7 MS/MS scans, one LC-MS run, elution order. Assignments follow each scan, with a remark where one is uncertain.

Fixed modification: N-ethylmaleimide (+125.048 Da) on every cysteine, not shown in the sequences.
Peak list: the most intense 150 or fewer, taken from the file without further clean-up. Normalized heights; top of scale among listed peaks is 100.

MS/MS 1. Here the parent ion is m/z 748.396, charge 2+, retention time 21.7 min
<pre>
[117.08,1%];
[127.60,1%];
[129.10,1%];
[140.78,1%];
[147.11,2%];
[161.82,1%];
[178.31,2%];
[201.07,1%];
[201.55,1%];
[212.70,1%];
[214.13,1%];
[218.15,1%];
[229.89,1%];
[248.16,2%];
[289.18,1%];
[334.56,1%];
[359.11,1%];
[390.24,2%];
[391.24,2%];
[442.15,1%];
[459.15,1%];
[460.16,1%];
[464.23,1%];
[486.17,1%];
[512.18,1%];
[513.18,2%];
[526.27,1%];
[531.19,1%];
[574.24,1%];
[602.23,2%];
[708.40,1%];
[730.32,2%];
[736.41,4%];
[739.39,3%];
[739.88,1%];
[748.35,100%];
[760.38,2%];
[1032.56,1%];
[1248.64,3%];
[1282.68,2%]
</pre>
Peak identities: 129.10 [y1-18]; 147.11 [y1]; 214.13 [b2]; 248.16 [y2]; 464.23 [y4]; 526.27 [b5]; 736.41 [b7]; 739.39 [p-18^2]; 739.88 [p-17^2]; 760.38 [y7]; 1032.56 [b10]; 1248.64 [b12]; 1282.68 [y12]
Peptide call: GRPSQPLPQASETK (prob. 0.90)
Matched intensity: 15%

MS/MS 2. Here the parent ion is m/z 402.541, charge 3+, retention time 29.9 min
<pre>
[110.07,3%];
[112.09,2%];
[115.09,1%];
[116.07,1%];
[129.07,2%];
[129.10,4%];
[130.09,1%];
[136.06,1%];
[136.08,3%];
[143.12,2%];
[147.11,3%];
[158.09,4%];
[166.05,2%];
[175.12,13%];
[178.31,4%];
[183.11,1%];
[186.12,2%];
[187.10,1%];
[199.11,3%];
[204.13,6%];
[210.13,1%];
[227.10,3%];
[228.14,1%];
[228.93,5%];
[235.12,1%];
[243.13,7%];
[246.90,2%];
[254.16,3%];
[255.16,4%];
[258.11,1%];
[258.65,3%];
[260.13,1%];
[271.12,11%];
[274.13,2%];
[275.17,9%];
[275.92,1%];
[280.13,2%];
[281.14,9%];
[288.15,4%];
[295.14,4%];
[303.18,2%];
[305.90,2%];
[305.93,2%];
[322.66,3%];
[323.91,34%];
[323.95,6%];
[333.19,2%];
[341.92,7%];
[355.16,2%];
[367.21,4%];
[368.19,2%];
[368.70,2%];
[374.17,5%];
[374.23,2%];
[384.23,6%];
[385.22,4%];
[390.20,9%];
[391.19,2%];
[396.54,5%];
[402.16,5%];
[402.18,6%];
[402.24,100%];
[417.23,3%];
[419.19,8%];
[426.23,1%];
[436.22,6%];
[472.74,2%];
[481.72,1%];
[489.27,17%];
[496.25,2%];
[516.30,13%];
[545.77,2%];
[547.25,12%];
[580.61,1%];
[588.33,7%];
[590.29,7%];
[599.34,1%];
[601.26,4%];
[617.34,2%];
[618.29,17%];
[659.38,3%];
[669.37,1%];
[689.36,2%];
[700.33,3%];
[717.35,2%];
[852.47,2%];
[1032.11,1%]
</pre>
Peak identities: 112.09 [immonium R-17]; 129.10 [y1-18]; 130.09 [y1-17]; 136.06 [b2-17^2]; 147.11 [y1]; 186.12 [y2-18]; 187.10 [y2-17]; 204.13 [y2]; 271.12 [b2-17]; 274.13 [b4^2]; 275.17 [y3]; 288.15 [b2]; 385.22 [y8-18^2]; 390.20 [y4]; 391.19 [a3]; 396.54 [p-18^3]; 419.19 [b3]; 489.27 [y5]; 547.25 [b4]; 588.33 [y6]; 590.29 [a5]; 601.26 [b5-17]; 618.29 [b5]; 659.38 [y7]; 689.36 [a6]; 700.33 [b6-17]; 717.35 [b6]
Peptide call: RMMQAVVDAGK (prob. 0.99)
Matched intensity: 32%

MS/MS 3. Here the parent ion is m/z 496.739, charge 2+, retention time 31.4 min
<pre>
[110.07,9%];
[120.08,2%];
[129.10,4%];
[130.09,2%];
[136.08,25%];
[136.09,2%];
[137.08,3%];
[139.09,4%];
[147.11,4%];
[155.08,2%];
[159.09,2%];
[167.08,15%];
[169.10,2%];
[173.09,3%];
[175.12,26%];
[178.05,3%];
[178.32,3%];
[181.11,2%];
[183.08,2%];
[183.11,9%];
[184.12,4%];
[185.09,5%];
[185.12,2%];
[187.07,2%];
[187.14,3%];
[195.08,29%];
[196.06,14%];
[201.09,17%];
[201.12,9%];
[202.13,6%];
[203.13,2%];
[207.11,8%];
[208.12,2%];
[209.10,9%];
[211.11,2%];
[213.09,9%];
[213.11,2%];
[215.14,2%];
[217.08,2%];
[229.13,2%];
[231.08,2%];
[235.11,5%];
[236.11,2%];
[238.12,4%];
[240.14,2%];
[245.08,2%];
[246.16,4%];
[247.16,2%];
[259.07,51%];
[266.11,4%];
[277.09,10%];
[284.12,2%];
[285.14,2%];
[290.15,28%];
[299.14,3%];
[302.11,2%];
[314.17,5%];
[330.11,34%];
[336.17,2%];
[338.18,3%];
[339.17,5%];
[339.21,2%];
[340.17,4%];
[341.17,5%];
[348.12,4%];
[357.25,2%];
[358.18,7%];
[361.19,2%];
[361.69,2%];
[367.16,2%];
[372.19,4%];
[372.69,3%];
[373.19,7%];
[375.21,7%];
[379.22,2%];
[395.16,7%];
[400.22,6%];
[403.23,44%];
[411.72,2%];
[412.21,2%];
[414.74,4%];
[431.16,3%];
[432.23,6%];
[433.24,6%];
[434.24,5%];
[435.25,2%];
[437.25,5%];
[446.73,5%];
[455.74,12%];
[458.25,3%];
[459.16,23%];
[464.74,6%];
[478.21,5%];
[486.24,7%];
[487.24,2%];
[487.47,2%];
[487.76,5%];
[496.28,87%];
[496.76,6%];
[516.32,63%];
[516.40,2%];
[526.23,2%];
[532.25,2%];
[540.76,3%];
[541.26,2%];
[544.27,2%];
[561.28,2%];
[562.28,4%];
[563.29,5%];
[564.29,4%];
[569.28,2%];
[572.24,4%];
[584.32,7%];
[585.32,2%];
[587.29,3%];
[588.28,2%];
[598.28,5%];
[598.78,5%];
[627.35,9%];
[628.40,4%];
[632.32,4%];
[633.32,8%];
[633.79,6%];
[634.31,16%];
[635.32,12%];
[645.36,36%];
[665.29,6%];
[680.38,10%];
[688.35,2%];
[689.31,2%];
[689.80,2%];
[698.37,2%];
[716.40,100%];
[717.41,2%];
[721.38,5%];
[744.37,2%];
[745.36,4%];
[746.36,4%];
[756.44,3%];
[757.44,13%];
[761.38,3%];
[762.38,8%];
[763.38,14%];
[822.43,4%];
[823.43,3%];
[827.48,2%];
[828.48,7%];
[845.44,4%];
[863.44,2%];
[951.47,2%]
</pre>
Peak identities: 173.09 [internal AE-28]; 175.12 [y1]; 183.08 [internal AE-18]; 201.09 [internal AE]; 213.09 [b2-64]; 259.07 [b2-18]; 277.09 [b2]; 284.12 [b3-64]; 290.15 [y2]; 314.17 [y5-18^2]; 330.11 [b3-18]; 348.12 [b3]; 400.22 [y7-64^2]; 403.23 [y3]; 432.23 [y7^2]; 459.16 [b4-18]; 464.74 [p-64^2]; 516.32 [y4]; 572.24 [b5-18]; 627.35 [y5-18]; 645.36 [y5]; 698.37 [y6-18]; 716.40 [y6]; 717.41 [y6 13C]; 863.44 [y7]
Peptide call: EM(+15.99)AELIDR (prob. 0.99)
Matched intensity: 43%

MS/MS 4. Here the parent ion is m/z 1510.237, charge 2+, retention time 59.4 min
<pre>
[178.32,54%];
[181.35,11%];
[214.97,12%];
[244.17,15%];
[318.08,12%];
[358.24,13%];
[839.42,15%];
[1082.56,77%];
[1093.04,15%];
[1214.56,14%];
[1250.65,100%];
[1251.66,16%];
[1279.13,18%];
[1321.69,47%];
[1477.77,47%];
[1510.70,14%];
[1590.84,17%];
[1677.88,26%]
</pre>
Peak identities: 244.17 [y2]; 1082.56 [y10]; 1250.65 [y12]; 1251.66 [y12 13C]; 1321.69 [y13]; 1477.77 [y15]; 1590.84 [y16]; 1677.88 [y17]
Peptide call: IEQEGPSSEWAGASIGVAPAPGTQQQQAPK (prob. 0.60)

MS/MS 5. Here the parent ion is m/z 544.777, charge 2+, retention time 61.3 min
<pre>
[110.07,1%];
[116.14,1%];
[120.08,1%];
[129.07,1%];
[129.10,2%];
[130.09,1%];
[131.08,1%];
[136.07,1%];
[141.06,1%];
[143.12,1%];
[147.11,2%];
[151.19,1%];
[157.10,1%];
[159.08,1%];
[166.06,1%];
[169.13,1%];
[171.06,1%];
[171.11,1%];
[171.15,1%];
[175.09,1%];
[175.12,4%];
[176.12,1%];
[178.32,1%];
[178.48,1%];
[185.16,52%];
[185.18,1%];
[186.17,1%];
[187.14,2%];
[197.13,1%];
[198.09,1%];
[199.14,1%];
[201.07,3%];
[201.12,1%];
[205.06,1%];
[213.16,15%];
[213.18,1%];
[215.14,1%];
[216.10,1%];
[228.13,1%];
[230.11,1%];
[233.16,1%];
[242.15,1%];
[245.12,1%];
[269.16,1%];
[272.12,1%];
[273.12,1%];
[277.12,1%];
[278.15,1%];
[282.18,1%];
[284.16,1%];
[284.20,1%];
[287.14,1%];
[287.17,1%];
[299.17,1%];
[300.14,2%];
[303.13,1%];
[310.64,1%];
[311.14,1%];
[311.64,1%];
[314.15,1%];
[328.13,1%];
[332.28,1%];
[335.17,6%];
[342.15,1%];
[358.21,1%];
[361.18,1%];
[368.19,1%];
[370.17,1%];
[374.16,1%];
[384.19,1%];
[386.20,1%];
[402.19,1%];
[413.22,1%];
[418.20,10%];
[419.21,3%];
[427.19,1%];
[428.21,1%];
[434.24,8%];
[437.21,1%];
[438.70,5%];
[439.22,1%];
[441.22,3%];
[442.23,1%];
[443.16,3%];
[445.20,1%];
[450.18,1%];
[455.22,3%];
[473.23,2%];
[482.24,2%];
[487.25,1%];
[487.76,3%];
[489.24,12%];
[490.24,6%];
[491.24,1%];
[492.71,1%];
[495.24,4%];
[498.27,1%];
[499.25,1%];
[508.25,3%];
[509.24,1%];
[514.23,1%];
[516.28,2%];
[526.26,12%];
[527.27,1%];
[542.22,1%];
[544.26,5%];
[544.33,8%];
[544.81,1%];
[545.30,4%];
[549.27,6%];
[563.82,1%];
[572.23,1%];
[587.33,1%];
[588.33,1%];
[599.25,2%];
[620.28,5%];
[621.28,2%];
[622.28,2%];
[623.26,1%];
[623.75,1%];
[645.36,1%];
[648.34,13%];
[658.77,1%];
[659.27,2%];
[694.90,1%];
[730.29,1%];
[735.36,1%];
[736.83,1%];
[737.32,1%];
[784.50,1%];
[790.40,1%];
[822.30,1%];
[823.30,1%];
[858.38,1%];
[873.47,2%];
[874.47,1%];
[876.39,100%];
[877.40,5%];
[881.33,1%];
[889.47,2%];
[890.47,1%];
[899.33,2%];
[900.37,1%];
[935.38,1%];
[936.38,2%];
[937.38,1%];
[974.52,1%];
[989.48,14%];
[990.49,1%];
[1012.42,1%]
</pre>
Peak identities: 129.10 [y1-18]; 130.09 [y1-17]; 147.11 [y1]; 157.10 [internal VG]; 185.16 [a2]; 186.17 [a2 13C]; 213.16 [b2]; 272.12 [internal DVG]; 278.15 [y2]; 300.14 [internal CV-28]; 314.15 [internal IC-28]; 328.13 [internal CV]; 335.17 [y3]; 342.15 [internal IC]; 413.22 [a3]; 434.24 [y4]; 438.70 [y7^2]; 441.22 [b3]; 443.16 [internal CVD]; 495.24 [y8^2]; 542.22 [internal CVDV]; 549.27 [y5]; 648.34 [y6]; 858.38 [y7-18]; 876.39 [y7]; 877.40 [y7 13C]; 989.48 [y8]; 990.49 [y8 13C]
Peptide call: VICVDVGMK (prob. 0.99)
Matched intensity: 59%

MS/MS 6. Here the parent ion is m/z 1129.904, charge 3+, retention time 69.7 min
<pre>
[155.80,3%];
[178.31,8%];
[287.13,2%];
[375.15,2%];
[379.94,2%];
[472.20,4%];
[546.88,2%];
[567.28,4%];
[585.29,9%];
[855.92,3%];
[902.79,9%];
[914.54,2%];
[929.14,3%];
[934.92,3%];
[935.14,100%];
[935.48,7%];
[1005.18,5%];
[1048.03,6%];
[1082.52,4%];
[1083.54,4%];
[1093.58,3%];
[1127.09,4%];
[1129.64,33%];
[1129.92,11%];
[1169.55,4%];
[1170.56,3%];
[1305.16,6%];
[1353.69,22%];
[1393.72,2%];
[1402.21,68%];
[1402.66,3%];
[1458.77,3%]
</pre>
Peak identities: 375.15 [b4]; 472.20 [b5]; 567.28 [b6-18]; 585.29 [b6]; 1048.03 [y22^2]; 1093.58 [y11]; 1305.16 [y28^2]; 1353.69 [y29^2]; 1402.21 [y30^2]; 1458.77 [y31^2]
Peptide call: SATDPLPPPSTASAPSPSAASPVHAIATLSSSASTR (prob. 0.90)
Matched intensity: 37%

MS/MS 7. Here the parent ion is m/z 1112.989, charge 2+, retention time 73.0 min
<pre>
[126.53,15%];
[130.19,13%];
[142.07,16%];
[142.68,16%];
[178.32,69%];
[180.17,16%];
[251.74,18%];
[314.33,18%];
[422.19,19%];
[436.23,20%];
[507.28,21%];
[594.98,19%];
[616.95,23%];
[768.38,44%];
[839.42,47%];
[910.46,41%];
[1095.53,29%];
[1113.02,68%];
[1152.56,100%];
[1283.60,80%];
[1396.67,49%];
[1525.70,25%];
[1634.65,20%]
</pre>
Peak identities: 436.23 [y4]; 507.28 [y5]; 768.38 [y8]; 839.42 [y9]; 910.46 [y10]; 1095.53 [y12]; 1152.56 [y13]; 1283.60 [y14]; 1396.67 [y15]; 1525.70 [y16]
Peptide call: GGWCGNELMGNAAAGGFATSTK (prob. 0.90)
Matched intensity: 58%

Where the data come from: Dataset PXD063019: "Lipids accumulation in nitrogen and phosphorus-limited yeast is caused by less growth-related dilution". Species listed for the study: Yarrowia lipolytica and Rhodotorula toruloides. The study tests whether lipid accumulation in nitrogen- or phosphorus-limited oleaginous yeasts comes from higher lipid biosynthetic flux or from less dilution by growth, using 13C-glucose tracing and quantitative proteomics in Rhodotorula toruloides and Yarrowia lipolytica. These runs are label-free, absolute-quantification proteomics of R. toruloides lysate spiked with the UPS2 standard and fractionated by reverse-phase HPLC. Experimental condition: strain: IFO0880; material: cells; method: label-free data-dependent acquisition, Orbitrap Fusion Lumos. The proteins were cleaved with trypsin. Fragmentation mode: HCD.